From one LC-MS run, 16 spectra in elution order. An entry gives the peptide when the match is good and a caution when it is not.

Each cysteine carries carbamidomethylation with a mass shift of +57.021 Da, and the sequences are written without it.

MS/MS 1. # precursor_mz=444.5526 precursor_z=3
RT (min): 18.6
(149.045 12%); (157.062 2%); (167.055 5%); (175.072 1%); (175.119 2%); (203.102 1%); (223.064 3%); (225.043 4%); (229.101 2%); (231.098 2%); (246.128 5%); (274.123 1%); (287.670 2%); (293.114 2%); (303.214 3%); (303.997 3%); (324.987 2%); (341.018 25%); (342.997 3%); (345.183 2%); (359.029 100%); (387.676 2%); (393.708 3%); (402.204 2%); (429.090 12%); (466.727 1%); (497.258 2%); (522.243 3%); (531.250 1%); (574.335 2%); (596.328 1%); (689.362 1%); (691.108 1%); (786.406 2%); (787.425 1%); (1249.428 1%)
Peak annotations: y5 at 689.36 | y5 2+ at 345.18 | y6 +P at 786.41 | y6 2+ at 393.71 | a2 at 175.07
Interpretation: SDITEPEREQK, probability 60%

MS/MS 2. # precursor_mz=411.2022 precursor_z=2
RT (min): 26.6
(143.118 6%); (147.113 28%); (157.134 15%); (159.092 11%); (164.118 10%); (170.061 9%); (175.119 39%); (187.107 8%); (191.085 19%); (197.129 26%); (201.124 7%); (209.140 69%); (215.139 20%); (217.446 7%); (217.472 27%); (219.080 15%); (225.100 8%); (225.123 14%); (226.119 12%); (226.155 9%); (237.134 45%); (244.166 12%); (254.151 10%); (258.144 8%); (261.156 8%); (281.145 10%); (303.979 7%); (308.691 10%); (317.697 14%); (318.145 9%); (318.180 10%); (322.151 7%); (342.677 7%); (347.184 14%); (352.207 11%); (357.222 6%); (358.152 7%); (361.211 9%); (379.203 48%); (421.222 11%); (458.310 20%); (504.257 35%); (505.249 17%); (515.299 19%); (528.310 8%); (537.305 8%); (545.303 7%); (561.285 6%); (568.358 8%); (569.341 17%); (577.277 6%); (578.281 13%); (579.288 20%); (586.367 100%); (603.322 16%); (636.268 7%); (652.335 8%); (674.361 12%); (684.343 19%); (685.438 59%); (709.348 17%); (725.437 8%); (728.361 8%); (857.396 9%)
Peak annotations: y1 +K at 147.11 | y2 +N at 261.16 | y3 +G at 318.18 | y4 +W at 504.26 | y5 +V at 603.32 | y6 +A at 674.36 | b2 +M(+15.99)A at 219.08 | b3 +V at 318.15 | b3-CH4SO at 254.15 | a2 at 191.09 | p-CH4SO 2+ at 379.20 | immonium W at 159.09
Interpretation: M(+15.99)AVWGNK, probability 99%
Elemental formula: C36H56N10O10S
Explained intensity: 21%
Backbone bonds with an ion: 6 of 6
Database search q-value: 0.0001
Residues whose order the peaks leave open: none

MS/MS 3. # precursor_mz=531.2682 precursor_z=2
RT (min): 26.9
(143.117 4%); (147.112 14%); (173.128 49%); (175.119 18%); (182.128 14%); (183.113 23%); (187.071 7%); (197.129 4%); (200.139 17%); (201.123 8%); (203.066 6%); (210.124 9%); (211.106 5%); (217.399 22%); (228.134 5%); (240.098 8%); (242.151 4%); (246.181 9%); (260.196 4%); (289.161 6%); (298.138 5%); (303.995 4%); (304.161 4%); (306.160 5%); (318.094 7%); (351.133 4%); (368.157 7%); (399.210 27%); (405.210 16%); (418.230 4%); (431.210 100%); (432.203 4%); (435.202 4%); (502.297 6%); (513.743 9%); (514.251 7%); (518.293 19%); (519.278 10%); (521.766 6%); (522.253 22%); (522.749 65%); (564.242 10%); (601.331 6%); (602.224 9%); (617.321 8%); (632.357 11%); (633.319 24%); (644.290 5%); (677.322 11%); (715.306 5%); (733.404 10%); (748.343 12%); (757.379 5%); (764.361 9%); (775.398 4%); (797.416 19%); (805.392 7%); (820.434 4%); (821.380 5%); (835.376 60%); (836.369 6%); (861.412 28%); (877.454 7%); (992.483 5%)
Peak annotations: y1 +K at 147.11 | y2 +I at 260.20 | y4 +NQ at 502.30 | y5 +D at 617.32 | y6 +M(+15.99) at 764.36 | y7 +P at 861.41 | y7 2+ at 431.21 | b2 +SI at 201.12 | y7-CH4SO at 797.42 | y7-CH4SO 2+ at 399.21 | b2-H2O at 183.11 | a2 at 173.13 | p-NH3 2+ at 522.75 | int PM(+15.99)DNQ at 602.22 | int PM(+15.99)DNQI at 715.31
Interpretation: SIPM(+15.99)DNQIK, probability 99%
Elemental formula: C44H76N12O16S
Explained intensity: 44%
Backbone bonds with an ion: 6 of 8
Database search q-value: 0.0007
Organism: Bos taurus
Residues whose order the peaks leave open: S1-I2, N6-Q7
Probably mixed in: QVSDDLTER, 2+, precursor 531.76. Ions: y1 at 175.12 | b2 at 228.13 | y2 at 304.16 | y3 at 405.21 | y4 at 518.29 | y5 at 633.32 | y6 at 748.34 | y7 at 835.38

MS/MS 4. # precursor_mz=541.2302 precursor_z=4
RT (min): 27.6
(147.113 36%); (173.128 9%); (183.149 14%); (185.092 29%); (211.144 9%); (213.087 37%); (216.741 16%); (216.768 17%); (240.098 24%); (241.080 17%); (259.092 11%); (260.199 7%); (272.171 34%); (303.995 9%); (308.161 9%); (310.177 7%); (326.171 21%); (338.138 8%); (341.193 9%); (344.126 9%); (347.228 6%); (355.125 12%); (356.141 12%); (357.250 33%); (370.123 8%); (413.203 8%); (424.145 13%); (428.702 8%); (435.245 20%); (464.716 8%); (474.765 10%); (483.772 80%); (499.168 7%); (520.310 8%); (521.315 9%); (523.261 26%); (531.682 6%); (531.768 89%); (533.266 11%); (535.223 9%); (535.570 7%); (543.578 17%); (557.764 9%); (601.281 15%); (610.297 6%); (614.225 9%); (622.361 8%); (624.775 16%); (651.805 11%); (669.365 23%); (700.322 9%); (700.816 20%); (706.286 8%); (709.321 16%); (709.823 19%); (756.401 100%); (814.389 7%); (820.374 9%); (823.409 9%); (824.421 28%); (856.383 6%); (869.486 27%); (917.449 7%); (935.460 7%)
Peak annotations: y1 +K at 147.11 | y2 +Y at 310.18 | y6 at 814.39 | y7 2+ +N at 464.72 | y9 2+ +SV at 557.76 | y10 2+ +S at 601.28 | y11 2+ +T at 651.81 | y12 2+ +D at 709.32 | b2 +EE at 259.09 | b5 +EEP at 614.23 | y12-H2O 2+ at 700.32 | y12-NH3 2+ at 700.82 | b2-H2O at 241.08 | b3-H2O at 370.12 | b4-H2O at 499.17 | y12 2+ isotope at 709.82
Interpretation: EEEEPMDTSSVNHTEHYK, probability 99%
Elemental formula: C89H132N24O37S
Explained intensity: 19%
Backbone bonds with an ion: 10 of 17
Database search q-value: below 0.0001
Organism: Bos taurus
Residues whose order the peaks leave open: E3-P5, S10-V11, H13-H16

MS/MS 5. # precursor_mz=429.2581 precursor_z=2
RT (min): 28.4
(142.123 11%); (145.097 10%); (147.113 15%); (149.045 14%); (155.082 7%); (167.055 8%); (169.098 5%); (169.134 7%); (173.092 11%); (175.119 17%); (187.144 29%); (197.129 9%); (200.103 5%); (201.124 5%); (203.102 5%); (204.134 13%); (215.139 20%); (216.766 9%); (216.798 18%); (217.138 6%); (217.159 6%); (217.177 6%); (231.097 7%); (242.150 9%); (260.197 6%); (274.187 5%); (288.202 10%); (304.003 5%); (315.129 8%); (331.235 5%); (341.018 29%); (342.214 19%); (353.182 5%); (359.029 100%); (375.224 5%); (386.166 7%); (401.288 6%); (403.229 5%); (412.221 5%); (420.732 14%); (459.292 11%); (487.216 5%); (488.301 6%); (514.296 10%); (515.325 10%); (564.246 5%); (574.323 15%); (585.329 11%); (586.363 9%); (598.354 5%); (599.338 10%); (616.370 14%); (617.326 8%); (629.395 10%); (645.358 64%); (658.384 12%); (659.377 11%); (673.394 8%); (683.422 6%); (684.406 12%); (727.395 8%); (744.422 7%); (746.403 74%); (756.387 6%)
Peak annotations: y1 +K at 147.11 | y2 +L at 260.20 | y5 +NEI at 616.37 | y6 +Q at 744.42 | b2 +LQ at 242.15 | y5-H2O at 598.35 | y5-NH3 at 599.34 | y6-NH3 at 727.40
Interpretation: LQNEILK, probability 30% or LQQLVEK, probability 20% or LQQDIIK, probability 10%
The evidence is split between these peptides.

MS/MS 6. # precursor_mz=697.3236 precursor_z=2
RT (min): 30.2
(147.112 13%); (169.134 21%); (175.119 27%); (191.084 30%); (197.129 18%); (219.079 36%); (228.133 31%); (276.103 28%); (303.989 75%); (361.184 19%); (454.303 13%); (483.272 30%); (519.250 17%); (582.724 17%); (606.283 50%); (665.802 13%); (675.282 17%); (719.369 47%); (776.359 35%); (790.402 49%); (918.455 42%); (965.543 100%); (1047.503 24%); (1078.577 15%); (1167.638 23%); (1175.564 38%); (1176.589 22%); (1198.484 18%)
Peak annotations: y1 +R at 175.12 | y3 +GE at 361.18 | y5 +SA at 519.25 | y6 +S at 606.28 | y7 +L at 719.37 | y8 +A at 790.40 | y9 +Q at 918.46 | y10 +E at 1047.50 | y12 +GA at 1175.56 | b2 +M(+15.99)A at 219.08 | b3 +G at 276.10 | b7 at 675.28 | a2 at 191.08
Interpretation: M(+15.99)AGAEQALSSAGER, probability 99%
Elemental formula: C54H92N18O23S
Explained intensity: 49%
Backbone bonds with an ion: 10 of 13
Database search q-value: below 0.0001
Organism: Bos taurus
Residues whose order the peaks leave open: M1-A2, S10-A11, G12-E13

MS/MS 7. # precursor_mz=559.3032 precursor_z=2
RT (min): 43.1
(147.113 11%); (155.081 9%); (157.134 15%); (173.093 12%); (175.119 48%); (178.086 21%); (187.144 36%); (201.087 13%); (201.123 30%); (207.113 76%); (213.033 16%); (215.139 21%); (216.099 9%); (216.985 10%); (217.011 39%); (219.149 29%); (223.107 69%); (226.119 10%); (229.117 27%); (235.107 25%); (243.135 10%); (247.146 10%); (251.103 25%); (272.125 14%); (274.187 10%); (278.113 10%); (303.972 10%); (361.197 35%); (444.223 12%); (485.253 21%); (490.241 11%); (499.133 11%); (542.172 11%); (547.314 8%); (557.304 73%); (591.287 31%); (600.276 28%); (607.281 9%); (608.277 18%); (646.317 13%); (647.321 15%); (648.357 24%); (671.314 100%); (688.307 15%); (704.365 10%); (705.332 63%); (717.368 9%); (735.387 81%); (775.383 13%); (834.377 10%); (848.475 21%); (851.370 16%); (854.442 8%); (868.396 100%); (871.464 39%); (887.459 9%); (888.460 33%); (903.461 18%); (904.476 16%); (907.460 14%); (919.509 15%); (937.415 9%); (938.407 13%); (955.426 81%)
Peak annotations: y1 +R at 175.12 | y2 +V at 274.19 | y5 +PGE at 557.30 | y8 +NTV at 871.46 | b2 +FV at 247.15 | y8-NH3 at 854.44 | b4-H2O at 444.22 | a2 at 219.15
Interpretation: FVNTVPGEVR, probability 90%
Elemental formula: C50H80N14O15
Explained intensity: 14%
Backbone bonds with an ion: 4 of 9
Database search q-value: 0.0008
Organism: Bos taurus
Residues whose order the peaks leave open: F1-V2, N3-V5, P6-E8
Probably mixed in: EAALSTALSEK, 2+, precursor 560.30. Ions: y1 at 147.11 | b2 at 201.09 | b3 at 272.13 | y6 at 648.36 | y7 at 735.39 | y8 at 848.48 | y9 at 919.51

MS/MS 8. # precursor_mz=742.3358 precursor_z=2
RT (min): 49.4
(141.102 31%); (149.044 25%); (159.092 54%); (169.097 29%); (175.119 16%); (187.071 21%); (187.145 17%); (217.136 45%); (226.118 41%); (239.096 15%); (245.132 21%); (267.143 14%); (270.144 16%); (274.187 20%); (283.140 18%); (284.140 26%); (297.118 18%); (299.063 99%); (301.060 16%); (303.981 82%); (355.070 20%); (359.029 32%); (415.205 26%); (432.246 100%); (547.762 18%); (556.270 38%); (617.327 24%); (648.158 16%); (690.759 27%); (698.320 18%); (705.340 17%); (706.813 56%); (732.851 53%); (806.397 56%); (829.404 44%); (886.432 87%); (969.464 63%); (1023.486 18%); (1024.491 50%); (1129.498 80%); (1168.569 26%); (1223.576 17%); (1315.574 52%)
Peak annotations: y1 +R at 175.12 | y2 +V at 274.19 | y6 at 705.34 | y7 +T at 806.40 | y8 +Y at 969.46 | y9 +C at 1129.50 | y10 +W at 1315.57 | y11 2+ +P at 706.81 | b2 +AP at 169.10 | a2 at 141.10 | immonium W at 159.09
Interpretation: APWCYTTNSEVR, probability 99%
Elemental formula: C64H94N18O21S
Explained intensity: 30%
Backbone bonds with an ion: 8 of 11
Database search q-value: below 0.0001
Organism: Bos taurus
Residues whose order the peaks leave open: T7-E10

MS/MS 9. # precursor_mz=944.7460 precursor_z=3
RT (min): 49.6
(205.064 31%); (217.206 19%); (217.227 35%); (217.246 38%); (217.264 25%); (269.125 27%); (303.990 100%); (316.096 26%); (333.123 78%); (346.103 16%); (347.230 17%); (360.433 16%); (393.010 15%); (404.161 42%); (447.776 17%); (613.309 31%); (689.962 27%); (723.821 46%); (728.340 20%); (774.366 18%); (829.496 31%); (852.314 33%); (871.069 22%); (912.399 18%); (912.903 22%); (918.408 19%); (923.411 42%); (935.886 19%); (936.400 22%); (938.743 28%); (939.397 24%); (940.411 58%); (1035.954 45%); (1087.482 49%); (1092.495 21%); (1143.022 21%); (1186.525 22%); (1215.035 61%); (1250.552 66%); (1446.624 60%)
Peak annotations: y5 at 613.31 | y6 +D at 728.34 | y8 +PD at 940.41 | y9 +F at 1087.48 | y12 +PFD at 1446.62 | y12 2+ at 723.82 | y18 2+ at 1035.95 | y19 2+ +I at 1092.50 | y20 2+ +T at 1143.02 | y21 2+ +S at 1186.53 | y22 2+ +G at 1215.04 | y23 2+ +A at 1250.55 | b2 +M(+15.99)G at 205.06 | b3 +Q at 333.12 | b4 +A at 404.16 | b3-CH4SO at 269.13 | b3-NH3 at 316.10 | p-CH4SO 3+ at 923.41 | p-H2O 3+ at 938.74
Interpretation: M(+15.99)GQAGSTISNSHAQPFDFPDDHQNSK, probability 90%
Elemental formula: C118H174N36O44S
Explained intensity: 58%
Backbone bonds with an ion: 12 of 25
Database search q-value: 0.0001
Organism: Bos taurus
Residues whose order the peaks leave open: M1-G2, S9-Q14, P15-D17, P19-D20, H22-K26

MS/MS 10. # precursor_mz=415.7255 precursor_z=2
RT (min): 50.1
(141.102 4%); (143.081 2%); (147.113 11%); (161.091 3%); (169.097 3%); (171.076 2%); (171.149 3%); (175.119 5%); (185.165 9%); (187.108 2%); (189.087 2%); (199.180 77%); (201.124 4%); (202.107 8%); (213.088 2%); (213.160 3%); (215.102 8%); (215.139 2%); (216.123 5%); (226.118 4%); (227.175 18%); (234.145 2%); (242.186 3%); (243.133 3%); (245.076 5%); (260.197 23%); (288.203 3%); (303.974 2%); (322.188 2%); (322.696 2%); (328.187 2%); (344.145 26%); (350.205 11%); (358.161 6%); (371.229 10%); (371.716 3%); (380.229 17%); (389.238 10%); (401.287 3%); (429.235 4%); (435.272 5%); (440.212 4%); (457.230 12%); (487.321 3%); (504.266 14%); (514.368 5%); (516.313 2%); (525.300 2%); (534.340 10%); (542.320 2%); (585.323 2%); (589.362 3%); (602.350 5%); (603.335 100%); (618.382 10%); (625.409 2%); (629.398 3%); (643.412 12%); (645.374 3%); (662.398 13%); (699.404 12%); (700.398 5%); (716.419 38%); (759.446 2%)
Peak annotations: y1 +K at 147.11 | y2 +I at 260.20 | y4 +IN at 487.32 | y5 +D at 602.35 | y6 +P at 699.40 | y6 2+ at 350.21 | y2-H2O at 242.19 | y5-NH3 at 585.32
Interpretation: MPDINIK, probability 90%
Elemental formula: C36H63N9O11S
Explained intensity: 12%
Backbone bonds with an ion: 5 of 6
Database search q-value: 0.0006
Organism: Bos taurus
Residues whose order the peaks leave open: I4-N5
Probably mixed in: APQVLFR, 2+, precursor 415.75. Ions: b2 at 169.10 | y1 at 175.12 | y2 at 322.19 | y3 at 435.27 | y4 at 534.34 | y5 at 662.40 | y6 at 759.45

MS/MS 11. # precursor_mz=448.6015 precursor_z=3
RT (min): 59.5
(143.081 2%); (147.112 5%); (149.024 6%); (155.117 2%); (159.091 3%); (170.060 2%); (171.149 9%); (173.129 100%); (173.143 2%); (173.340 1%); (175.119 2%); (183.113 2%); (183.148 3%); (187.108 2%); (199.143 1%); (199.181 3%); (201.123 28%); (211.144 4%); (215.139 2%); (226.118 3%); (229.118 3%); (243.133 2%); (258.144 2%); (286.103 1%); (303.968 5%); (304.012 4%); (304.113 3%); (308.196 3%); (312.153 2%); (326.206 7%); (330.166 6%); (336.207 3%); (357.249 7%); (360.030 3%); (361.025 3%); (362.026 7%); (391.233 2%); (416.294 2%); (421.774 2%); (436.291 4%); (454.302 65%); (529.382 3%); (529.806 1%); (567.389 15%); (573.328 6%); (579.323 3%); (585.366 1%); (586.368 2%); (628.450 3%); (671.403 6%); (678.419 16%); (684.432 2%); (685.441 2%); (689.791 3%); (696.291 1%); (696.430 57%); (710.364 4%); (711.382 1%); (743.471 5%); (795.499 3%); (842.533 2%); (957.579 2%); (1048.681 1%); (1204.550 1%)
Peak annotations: y1 +K at 147.11 | y3 +LR at 416.29 | y4 +I at 529.38 | y5 +V at 628.45 | y6 +D at 743.47 | y7 +V at 842.53 | y7 2+ at 421.77 | y8 +D at 957.58 | y9 2+ +T at 529.81 | y10 2+ +S at 573.33 | b2 +VV at 199.14 | a2 at 171.15
Interpretation: VVSTDVDVILRK, probability 90%
Elemental formula: C59H106N16O19
Explained intensity: 9%
Backbone bonds with an ion: 9 of 11
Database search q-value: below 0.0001
Organism: Bos taurus
Residues whose order the peaks leave open: L10-R11
Probably mixed in: TVELPPLK, 2+, precursor 448.78. Ions: b2 at 201.12 | b3 at 330.17 | y3 at 357.25 | y4 at 454.30 | y6 at 696.43 | y7 at 795.50

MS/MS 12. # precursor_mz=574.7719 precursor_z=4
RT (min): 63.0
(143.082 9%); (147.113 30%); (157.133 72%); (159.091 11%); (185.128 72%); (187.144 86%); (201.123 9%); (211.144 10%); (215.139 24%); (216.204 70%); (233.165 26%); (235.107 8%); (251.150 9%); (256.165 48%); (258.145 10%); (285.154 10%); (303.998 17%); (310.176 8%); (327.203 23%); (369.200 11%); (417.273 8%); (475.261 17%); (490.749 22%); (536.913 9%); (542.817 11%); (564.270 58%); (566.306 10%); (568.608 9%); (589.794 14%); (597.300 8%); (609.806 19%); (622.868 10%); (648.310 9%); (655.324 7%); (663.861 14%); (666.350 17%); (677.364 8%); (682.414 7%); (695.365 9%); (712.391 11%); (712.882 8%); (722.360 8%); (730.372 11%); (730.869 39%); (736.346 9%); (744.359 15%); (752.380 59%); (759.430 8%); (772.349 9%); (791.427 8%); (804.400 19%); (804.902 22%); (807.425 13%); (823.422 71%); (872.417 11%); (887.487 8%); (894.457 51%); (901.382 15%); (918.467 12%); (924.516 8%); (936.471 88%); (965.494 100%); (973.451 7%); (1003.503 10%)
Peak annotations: y1 +K at 147.11 | y2 +Y at 310.18 | y6 at 744.36 | y7 +Q at 872.42 | b9 2+ at 490.75 | b10 2+ +M(+15.99) at 564.27 | b12 2+ +PA at 648.31
Interpretation: GNKPDFHLAM(+15.99)PAEQAESFYK, probability 90%
Elemental formula: C103H150N26O32S
Explained intensity: 11%
Backbone bonds with an ion: 7 of 19
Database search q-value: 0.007
Organism: Bos taurus
Residues whose order the peaks leave open: G1-A9, P11-A12, A15-F18

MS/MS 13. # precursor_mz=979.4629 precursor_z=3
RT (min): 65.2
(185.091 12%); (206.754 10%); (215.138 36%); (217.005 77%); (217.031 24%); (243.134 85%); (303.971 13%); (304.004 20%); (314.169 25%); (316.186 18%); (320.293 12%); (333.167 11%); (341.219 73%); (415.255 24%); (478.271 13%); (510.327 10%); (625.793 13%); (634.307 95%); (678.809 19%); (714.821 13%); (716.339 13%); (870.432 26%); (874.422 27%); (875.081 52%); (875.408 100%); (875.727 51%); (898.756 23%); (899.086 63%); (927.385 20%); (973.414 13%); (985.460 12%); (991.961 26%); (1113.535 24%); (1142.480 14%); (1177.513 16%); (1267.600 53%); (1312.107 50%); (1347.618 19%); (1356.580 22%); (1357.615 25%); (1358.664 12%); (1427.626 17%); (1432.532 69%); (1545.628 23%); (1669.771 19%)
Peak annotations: y3 +PPK at 341.22 | y4 +H at 478.27 | y7 +TYQ at 870.43 | y8 +D at 985.46 | y9 +Q at 1113.54 | y11 +PG at 1267.60 | y11 2+ at 634.31 | y17 2+ at 991.96 | y23 2+ at 1312.11 | y24 2+ +A at 1347.62 | b2 +LE at 243.13 | b3 +A at 314.17 | b15 at 1669.77 | y11-NH3 2+ at 625.79 | b16-NH3 2+ at 875.41 | a2 at 215.14
Interpretation: LEAPDADELPRAEFDPGQDTYQHPPK, probability 90%
Elemental formula: C129H190N34O45
Explained intensity: 48%
Backbone bonds with an ion: 9 of 25
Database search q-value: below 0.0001
Organism: Bos taurus
Residues whose order the peaks leave open: L1-E2, P4-L9, P10-D15, P16-G17, T20-Q22, P24-K26

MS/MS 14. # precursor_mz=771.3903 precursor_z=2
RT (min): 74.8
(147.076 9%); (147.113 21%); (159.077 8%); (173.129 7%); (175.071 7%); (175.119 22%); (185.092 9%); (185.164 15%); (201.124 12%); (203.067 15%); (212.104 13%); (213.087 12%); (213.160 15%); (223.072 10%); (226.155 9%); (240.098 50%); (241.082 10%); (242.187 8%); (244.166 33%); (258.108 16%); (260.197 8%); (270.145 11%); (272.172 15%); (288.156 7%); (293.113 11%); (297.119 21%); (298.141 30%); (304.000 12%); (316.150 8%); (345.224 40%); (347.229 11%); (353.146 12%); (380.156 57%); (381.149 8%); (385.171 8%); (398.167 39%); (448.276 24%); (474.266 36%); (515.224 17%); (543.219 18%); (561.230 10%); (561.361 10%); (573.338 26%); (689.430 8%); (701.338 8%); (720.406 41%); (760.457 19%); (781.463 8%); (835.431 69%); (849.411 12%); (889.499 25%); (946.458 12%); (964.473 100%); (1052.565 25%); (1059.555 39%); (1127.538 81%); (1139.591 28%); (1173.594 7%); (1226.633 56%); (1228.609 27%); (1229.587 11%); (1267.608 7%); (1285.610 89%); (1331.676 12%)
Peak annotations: y1 +K at 147.11 | y2 +L at 260.20 | y3 +S at 347.23 | y4 +T at 448.28 | y5 +I at 561.36 | y7 +AQ at 760.46 | y8 +E at 889.50 | y9 +Y at 1052.57 | y10 +S at 1139.59 | y11 +S at 1226.63 | b2 +DS at 203.07 | b3 +I at 316.15 | y2-H2O at 242.19 | b3-H2O at 298.14 | b4-H2O at 385.17 | a2 at 175.07 | a3 at 288.16
Interpretation: DSISSYEAQITSLK, probability 99%
Elemental formula: C66H108N16O26
Explained intensity: 22%
Backbone bonds with an ion: 11 of 13
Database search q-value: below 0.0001
Organism: Bos taurus
Residues whose order the peaks leave open: D1-S2, A8-Q9
Probably mixed in: EQGTYEDFVEGLR, 2+, precursor 771.86. Ions: y1 at 175.12 | b2 at 258.11 | y3 at 345.22 | y4 at 474.27 | y5 at 573.34 | y6 at 720.41 | y7 at 835.43 | y8 at 964.47 | y9 at 1127.54 | y11 at 1285.61

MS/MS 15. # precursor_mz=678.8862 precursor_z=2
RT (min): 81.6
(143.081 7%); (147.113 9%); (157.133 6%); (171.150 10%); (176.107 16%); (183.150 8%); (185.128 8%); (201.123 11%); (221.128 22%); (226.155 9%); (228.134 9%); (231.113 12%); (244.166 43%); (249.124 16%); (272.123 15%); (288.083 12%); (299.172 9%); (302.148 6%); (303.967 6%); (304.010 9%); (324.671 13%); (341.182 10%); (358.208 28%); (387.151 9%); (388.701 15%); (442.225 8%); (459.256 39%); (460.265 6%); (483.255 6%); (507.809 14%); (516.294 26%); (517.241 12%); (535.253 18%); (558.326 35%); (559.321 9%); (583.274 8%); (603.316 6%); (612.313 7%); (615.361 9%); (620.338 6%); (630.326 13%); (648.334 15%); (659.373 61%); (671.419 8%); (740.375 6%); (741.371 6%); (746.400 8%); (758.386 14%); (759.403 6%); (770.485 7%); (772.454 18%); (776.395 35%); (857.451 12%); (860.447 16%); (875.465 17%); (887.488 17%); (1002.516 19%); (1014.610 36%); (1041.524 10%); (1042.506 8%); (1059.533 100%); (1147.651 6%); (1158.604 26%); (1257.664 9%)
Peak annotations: y6 at 671.42 | y7 +V at 770.49 | y9 +PF at 1014.61 | y9 2+ at 507.81 | b2 +AA at 143.08 | b3 +E at 272.12
Interpretation: AAEAPFVVNAVIR, probability 90%
Elemental formula: C62H101N17O17
Explained intensity: 9%
Backbone bonds with an ion: 5 of 12
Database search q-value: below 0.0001
Organism: Bos taurus
Residues whose order the peaks leave open: P5-F6, V8-R13

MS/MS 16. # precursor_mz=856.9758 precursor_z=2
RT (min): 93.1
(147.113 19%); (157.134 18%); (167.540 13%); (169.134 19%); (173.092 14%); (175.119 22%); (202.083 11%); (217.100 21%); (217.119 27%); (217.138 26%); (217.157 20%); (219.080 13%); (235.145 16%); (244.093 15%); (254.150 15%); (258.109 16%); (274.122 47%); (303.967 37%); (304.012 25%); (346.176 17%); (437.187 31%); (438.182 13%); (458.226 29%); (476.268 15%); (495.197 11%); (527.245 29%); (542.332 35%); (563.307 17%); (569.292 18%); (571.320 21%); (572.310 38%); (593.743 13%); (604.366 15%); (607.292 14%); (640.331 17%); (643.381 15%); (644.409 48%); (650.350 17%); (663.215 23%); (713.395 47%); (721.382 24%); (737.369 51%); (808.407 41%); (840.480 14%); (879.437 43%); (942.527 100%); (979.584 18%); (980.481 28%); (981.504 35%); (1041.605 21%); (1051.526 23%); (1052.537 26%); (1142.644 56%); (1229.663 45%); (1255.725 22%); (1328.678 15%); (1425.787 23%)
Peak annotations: y1 +K at 147.11 | y9 at 942.53 | y11 +SL at 1142.64 | y12 +I at 1255.73 | b5 at 458.23 | y11-NH3 2+ at 563.31 | b7-H2O at 640.33
Interpretation: SAADLISLPATVEGLQK, probability 90%
Elemental formula: C75H129N19O26
Explained intensity: 18%
Backbone bonds with an ion: 4 of 16
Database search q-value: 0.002
Organism: Bos taurus
Residues whose order the peaks leave open: S1-L5, S7-L8, P9-Q16
Probably mixed in: LCYVALDFEQEM(+15.99)ATAASSSSLEK, 3+, precursor 856.06. Ions: b2 at 274.12 | b3 at 437.19 | b5 at 607.29 | y7 at 737.37 | y8 at 808.41 | y9 at 879.44 | y11 at 1051.53

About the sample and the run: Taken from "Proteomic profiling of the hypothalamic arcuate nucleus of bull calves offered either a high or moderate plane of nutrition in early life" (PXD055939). This sample is of Bos taurus origin. The sample: material: hypothalamic arcuate nucleus. The protein sample was treated with trypsin for digestion. Recorded with HCD fragmentation (instrument: Q Exactive HF).